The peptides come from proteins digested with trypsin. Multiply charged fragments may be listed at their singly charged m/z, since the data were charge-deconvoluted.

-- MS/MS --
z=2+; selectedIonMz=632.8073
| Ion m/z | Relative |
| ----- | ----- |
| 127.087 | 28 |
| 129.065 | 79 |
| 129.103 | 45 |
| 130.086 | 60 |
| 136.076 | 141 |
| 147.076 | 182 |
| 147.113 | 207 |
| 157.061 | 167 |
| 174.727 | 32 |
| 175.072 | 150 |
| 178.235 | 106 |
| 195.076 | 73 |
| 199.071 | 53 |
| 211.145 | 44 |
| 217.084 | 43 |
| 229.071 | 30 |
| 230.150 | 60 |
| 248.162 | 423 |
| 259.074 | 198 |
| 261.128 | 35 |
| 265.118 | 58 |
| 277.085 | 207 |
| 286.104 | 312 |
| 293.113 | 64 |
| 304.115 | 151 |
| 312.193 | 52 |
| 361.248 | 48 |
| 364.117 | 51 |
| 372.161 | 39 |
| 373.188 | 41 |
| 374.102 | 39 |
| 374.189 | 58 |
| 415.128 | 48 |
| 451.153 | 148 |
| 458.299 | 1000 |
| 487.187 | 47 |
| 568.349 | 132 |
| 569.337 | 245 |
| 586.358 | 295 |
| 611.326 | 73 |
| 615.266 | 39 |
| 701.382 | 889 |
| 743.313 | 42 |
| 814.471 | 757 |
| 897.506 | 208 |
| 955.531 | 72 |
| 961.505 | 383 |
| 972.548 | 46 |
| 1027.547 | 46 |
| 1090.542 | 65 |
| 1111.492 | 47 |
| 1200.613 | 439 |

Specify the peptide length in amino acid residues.
11 amino acid residues.

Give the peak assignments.
- 129.103: y1-H2O
- 130.086: y1-NH3
- 147.076: a2
- 147.113: y1
- 157.061: b2-H2O
- 175.072: b2
- 199.071: internal SE-H2O
- 211.145: internal PL
- 217.084: internal SE
- 230.150: y2-H2O
- 248.162: y2
- 259.074: internal EM[Oxidation]-H2O
- 261.128: internal M[Oxidation]L
- 277.085: internal EM[Oxidation]
- 286.104: b3-H2O
- 304.115: b3
- 312.193: internal PLT
- 361.248: y3
- 364.117: internal SEM[Oxidation]
- 451.153: b4
- 458.299: y4
- 568.349: y5-H2O
- 569.337: y5-NH3
- 586.358: y5
- 615.266: b6-CH4SO
- 701.382: y6
- 814.471: y7
- 897.506: y8-CH4SO
- 961.505: y8
- 1090.542: y9

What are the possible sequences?
SSEM[Oxidation]LDQPLTK
Chance of being right: 99%